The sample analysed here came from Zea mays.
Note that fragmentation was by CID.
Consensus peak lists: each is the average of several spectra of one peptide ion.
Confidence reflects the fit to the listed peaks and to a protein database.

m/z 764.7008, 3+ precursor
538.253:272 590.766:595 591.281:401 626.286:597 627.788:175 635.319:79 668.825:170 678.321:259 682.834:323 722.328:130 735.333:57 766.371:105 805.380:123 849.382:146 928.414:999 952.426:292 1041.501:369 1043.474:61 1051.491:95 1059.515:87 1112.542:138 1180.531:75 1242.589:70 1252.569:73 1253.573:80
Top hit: SHLAEPSTEVEAIYSSTEVDK
Confidence: 0.99
Modified residues: none | Chemical formula: C98H154N24O39 | Calculated monoisotopic mass: 2291.0805 Da | Residues whose order the peaks leave open: S1-E5, Y14-S15, T17-K21
Marked peaks: b5 (538.253), b11^2 (590.766), y5 (591.281), b12^2 (626.286), b6 (635.319), y6 (678.321), b13^2 (682.834), b7 (722.328), y13^2 (735.333), b8-H2O (805.380), y8 (928.414), b9 (952.426), y9 (1041.501), b10 (1051.491), y10 (1112.542), b11 (1180.531)